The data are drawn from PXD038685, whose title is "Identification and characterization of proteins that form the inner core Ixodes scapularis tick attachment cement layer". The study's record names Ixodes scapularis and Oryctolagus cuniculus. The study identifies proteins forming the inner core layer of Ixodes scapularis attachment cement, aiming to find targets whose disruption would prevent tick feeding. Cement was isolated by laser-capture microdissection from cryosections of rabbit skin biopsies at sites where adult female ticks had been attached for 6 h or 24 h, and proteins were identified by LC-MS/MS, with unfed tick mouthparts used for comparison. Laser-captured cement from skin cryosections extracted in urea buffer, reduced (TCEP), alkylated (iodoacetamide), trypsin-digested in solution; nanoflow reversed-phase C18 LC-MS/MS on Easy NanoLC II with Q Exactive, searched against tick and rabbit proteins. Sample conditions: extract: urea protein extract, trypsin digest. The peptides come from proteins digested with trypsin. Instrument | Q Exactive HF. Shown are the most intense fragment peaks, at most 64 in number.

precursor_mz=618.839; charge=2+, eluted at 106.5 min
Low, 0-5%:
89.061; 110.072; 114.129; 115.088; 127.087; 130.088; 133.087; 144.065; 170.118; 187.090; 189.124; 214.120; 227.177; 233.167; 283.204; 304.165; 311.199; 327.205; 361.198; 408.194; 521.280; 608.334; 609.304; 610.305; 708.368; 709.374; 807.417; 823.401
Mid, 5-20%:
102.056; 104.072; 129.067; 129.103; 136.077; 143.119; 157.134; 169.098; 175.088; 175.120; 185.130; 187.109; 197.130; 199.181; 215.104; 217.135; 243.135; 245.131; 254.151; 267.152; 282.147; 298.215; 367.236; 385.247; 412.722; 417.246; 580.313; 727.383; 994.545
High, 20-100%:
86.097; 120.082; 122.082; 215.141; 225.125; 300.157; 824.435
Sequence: EIGLPFYLER (confident, 99%)
Modifications: none
Molecular formula: C59H89N13O16
Calculated monoisotopic mass: 1235.6550 Da
Share of listed intensity explained: 63%
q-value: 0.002
Observed mass: 1235.663 Da
Specificity: one end was not made by the enzyme
Order not shown by the fragments: E1-I2
Fragment assignments:
86.097 → immonium L/I
102.056 → a1
120.082 → immonium F
136.077 → immonium Y
175.120 → y1
215.141 → a2
217.135 → internal PF-CO
225.125 → b2-H2O
243.135 → b2
245.131 → internal PF
282.147 → b3-H2O
300.157 → b3
304.165 → y2
408.194 → internal PFY
412.722 → y6++
417.246 → y3
521.280 → internal LPFY
580.313 → y4
709.374 → y5-H2O
727.383 → y5
824.435 → y6
994.545 → y8